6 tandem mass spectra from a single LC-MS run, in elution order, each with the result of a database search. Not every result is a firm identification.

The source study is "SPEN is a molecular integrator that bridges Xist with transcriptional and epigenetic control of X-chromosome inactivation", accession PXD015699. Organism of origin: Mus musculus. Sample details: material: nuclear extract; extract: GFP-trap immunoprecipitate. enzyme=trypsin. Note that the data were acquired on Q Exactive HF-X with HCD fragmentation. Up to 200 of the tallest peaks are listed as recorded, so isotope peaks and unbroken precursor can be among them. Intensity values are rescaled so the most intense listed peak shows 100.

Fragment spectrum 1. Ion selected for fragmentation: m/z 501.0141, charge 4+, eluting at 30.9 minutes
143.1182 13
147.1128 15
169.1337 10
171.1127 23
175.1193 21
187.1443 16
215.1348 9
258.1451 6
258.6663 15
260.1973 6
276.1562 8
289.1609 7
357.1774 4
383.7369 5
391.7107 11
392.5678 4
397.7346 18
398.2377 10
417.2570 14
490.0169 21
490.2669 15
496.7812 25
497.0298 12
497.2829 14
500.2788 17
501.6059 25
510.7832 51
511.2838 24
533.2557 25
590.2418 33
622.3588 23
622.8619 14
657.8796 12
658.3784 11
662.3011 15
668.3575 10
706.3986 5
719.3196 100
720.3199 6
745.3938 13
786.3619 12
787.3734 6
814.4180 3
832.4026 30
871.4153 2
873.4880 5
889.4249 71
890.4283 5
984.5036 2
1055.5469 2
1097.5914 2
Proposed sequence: KGDSSDPAAQRANLTTQLK
Confidence in the match: 90%
Mods: none
Labelled peaks: 147.1128 = y1+, 260.1973 = y2+, 590.2418 = b6+, 622.3588 = y11++, 622.8619 = y11++ M+1, 657.8796 = y12++, 658.3784 = y12++ M+1, 706.3986 = y13++
Probable second peptide in the scan: LGLGEGAEEK (2+), giving 171.1127 = b2+, 276.1562 = y2+, 533.2557 = y5+, 662.3011 = y6+, 719.3196 = y7+, 832.4026 = y8+, 889.4249 = y9+

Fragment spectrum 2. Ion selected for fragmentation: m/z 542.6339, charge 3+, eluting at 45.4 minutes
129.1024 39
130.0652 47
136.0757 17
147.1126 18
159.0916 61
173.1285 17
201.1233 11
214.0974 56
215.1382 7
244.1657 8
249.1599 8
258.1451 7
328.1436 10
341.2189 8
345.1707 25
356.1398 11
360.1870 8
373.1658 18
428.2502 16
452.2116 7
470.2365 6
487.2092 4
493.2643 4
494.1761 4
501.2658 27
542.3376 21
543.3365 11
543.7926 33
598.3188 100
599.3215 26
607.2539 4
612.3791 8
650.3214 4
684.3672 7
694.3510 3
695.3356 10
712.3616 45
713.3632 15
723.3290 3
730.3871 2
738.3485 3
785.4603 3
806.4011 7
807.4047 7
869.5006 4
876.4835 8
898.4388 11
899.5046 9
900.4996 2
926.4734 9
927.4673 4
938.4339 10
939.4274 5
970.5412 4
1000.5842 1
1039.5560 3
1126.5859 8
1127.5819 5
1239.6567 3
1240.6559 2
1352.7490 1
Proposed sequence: VSSIISLNQGTHIEK
Confidence in the match: 90%
Mods: none
Labelled peaks: 129.1024 = y1-H2O+, 147.1126 = y1+, 258.1451 = y2-H2O+, 684.3672 = y6+, 926.4734 = y8+, 1039.5560 = y9+, 1126.5859 = y10+, 1127.5819 = y10+ M+1, 1239.6567 = y11+, 1240.6559 = y11+ M+1, 1352.7490 = y12+

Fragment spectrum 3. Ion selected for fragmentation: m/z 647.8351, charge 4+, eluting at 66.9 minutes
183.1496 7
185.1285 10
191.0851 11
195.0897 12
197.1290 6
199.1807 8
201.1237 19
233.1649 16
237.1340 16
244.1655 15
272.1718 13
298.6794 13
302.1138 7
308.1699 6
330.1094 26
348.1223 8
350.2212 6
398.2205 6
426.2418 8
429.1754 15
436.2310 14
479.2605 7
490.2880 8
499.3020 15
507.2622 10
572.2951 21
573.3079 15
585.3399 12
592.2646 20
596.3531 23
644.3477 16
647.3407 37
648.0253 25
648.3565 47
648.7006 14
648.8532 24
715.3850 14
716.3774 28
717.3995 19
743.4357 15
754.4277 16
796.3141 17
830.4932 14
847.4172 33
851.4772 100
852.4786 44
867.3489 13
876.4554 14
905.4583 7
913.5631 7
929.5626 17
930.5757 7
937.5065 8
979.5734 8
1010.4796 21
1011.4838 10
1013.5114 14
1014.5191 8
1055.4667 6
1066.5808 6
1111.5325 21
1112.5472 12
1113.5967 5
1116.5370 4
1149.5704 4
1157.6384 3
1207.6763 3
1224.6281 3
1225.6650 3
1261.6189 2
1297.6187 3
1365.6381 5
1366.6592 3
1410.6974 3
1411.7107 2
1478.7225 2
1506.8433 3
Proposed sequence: MSEMELKAFGSGIDIKPGTPPIGGR
Confidence in the match: 90%
Mods: none
Labelled peaks: 191.0851 = a2+, 298.6794 = y6++, 330.1094 = b3-H2O+, 348.1223 = b3+, 426.2418 = y9++, 490.2880 = y10++, 499.3020 = y5+, 596.3531 = y6+, 754.4277 = y8+, 851.4772 = y9+, 852.4786 = y9+ M+1, 979.5734 = y10+, 1207.6763 = y12+

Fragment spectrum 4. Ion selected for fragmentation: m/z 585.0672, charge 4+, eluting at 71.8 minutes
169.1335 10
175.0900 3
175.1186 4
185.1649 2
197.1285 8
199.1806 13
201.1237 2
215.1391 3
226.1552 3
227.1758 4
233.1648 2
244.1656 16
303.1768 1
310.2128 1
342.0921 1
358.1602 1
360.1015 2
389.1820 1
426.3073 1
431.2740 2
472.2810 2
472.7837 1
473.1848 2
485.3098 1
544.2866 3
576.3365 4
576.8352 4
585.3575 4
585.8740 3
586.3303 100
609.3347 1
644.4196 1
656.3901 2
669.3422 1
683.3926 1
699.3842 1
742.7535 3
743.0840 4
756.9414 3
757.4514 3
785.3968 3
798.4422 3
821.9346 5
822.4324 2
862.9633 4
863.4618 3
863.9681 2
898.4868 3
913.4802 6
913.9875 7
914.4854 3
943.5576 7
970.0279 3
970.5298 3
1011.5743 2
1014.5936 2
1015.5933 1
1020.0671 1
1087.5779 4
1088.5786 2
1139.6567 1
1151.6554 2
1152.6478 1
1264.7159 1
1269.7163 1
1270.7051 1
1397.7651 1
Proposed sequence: MAPVITEETTLHLEDIIKQR
Confidence in the match: 99%
Mods: none
Labelled peaks: 175.0900 = a2+, 175.1186 = y1+, 303.1768 = y2+, 310.2128 = int(PVI), 358.1602 = int(LED), 431.2740 = y3+, 576.3365 = y9++, 576.8352 = y9++ M+1, 609.3347 = y15+++, 669.3422 = int(PVITEE), 683.3926 = y11++, 798.4422 = y13++, 862.9633 = y14++, 863.4618 = y14++ M+1, 863.9681 = y14++ M+2, 913.4802 = y15++, 913.9875 = y15++ M+1, 914.4854 = y15++ M+2, 970.0279 = y16++, 970.5298 = y16++ M+1, 1014.5936 = y8+, 1015.5933 = y8+ M+1, 1151.6554 = y9+
Probable second peptide in the scan: ILEDDLKAIIKPQYVDQIPK (4+), giving 227.1758 = b2+, 244.1656 = y2+, 485.3098 = y4+, 898.4868 = b8+, 1011.5743 = b9+, 1087.5779 = y9+

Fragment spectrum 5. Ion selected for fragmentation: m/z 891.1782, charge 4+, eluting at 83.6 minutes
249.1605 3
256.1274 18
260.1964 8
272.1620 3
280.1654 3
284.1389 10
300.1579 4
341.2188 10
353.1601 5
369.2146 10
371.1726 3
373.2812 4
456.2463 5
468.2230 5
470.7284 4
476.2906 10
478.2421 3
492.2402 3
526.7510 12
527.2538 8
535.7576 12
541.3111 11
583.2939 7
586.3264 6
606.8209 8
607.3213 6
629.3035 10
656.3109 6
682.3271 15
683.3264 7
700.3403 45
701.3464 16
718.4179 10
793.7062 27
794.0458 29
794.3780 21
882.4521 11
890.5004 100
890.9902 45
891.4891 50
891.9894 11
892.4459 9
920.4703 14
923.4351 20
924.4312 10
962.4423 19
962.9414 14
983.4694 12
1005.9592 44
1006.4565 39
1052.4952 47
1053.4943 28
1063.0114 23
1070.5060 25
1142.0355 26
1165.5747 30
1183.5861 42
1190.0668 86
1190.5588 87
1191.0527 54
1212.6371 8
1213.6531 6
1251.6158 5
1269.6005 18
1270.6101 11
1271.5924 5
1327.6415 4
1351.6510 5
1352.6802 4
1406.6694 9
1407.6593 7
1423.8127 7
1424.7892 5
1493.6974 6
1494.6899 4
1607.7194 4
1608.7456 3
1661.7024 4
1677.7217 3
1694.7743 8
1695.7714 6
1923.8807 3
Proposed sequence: LYNHTAPWSLPSALSTQSNSHSFDSDLECLLK
Confidence in the match: 99%
Mods: none
Labelled peaks: 249.1605 = a2+, 256.1274 = int(PSA), 260.1964 = y2+, 272.1620 = int(SAL), 284.1389 = int(PW), 353.1601 = int(NHT), 369.2146 = int(LPSA), 371.1726 = int(PWS), 373.2812 = y3+, 456.2463 = int(PSALS), 476.2906 = y4+, 492.2402 = b8++, 526.7510 = b9-H2O++, 527.2538 = b9-H2O++ M+1, 535.7576 = b9++, 583.2939 = b10-H2O++, 629.3035 = b5+, 682.3271 = b6-H2O+, 683.3264 = b6-H2O+ M+1, 700.3403 = b6+, 701.3464 = b6+ M+1, 718.4179 = y6+, 793.7062 = y22+++, 794.0458 = y22+++ M+1, 794.3780 = y22+++ M+2, 920.4703 = y8+, 962.4423 = y17++, 962.9414 = y17++ M+1, 983.4694 = b8+, 1005.9592 = y18++, 1006.4565 = y18++ M+1, 1052.4952 = b9-H2O+, 1053.4943 = b9-H2O+ M+1, 1070.5060 = b9+, 1165.5747 = b10-H2O+, 1183.5861 = b10+, 1190.0668 = y22++, 1190.5588 = y22++ M+1, 1191.0527 = y22++ M+2, 1269.6005 = y11+, 1270.6101 = y11+ M+1, 1406.6694 = y12+, 1493.6974 = y13+, 1494.6899 = y13+ M+1, 1607.7194 = y14+, 1677.7217 = y15-NH3+, 1694.7743 = y15+, 1695.7714 = y15+ M+1, 1923.8807 = y17+

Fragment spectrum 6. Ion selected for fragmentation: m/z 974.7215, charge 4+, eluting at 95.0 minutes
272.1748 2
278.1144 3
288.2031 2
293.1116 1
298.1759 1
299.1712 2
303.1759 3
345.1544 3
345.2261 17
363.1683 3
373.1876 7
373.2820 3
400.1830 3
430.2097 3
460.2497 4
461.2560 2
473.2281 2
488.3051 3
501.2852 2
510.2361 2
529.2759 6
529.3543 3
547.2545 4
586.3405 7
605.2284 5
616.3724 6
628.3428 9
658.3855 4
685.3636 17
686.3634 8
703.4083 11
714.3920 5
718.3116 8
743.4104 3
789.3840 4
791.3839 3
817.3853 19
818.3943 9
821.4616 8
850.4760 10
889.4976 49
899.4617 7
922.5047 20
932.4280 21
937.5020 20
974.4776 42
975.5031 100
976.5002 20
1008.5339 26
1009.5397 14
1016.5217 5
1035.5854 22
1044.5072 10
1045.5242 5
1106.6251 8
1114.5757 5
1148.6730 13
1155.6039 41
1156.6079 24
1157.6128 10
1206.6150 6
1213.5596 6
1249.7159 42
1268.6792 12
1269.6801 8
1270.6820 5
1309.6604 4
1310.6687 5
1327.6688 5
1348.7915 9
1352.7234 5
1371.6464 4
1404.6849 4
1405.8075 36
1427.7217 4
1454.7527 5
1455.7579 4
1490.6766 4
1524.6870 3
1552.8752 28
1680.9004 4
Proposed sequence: FSQFCWLFASFSGADLLKM[Oxidation]SRDDLVQVCGPADGIR
Confidence in the match: 60%
Competing matches: anything else [40%]
Labelled peaks: 288.2031 = y2+, 345.1544 = b3-H2O+, 345.2261 = y3+, 363.1683 = b3+, 460.2497 = y4+, 461.2560 = y4+ M+1, 510.2361 = b4+, 628.3428 = y6+, 685.3636 = y7+, 686.3634 = y7+ M+1, 1114.5757 = y11+, 1490.6766 = b13-H2O+